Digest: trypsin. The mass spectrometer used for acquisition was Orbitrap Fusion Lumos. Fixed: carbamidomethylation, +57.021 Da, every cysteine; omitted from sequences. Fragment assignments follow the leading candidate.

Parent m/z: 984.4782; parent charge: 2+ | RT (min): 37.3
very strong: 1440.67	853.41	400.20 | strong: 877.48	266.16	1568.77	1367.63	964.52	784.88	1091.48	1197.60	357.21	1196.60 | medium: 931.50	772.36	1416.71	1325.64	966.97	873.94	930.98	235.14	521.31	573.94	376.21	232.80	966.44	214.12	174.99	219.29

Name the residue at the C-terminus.
Residue: lysine (K).

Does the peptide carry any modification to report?
No, there is none to report.

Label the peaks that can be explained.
{"521.31": "y4", "877.48": "y8", "964.52": "y9 +S", "1196.60": "y11 +TM", "1325.64": "y12 +E", "1440.67": "y13 +D", "1568.77": "y14 +K", "784.88": "y14++", "853.41": "y15++ +H", "400.20": "b3 +YVH", "772.36": "b6 +KDE", "1091.48": "b9 +TMS", "357.21": "y3-NH3", "235.14": "a2", "266.16": "int(HK)", "1197.60": "y11 isotope"}

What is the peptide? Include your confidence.
YVHKDETMSPSTAFQVK
Certainty: confident

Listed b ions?
b3, b6 and b9.